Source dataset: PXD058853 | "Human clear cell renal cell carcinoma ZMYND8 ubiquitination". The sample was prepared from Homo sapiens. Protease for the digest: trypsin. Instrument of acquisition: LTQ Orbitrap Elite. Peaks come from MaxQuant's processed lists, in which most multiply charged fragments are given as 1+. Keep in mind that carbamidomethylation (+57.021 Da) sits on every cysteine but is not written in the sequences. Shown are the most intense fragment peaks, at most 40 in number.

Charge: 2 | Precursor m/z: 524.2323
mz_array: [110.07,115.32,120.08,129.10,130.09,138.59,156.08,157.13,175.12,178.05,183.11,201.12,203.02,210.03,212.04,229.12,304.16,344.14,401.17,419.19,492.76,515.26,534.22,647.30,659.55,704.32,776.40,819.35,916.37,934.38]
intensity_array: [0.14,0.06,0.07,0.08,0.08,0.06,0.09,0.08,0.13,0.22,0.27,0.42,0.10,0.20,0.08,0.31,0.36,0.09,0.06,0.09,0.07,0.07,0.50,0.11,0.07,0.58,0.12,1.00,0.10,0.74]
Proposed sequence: LDDGIDDER [firm, 99%]
Elemental formula: C41H66N12O20 | Calculated monoisotopic mass: 1046.4516 Da | Mass error: -1.5 ppm | Explained intensity: 71% | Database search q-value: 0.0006
Peak labels: 819.35 [y7] | 934.38 [y8] | 704.32 [y6] | 534.22 [y4] | 201.12 [a2] | 304.16 [y2] | 229.12 [b2] | 175.12 [y1] | 647.30 [y5] | 916.37 [y8-18] | 344.14 [b3] | 419.19 [y3] | 401.17 [b4]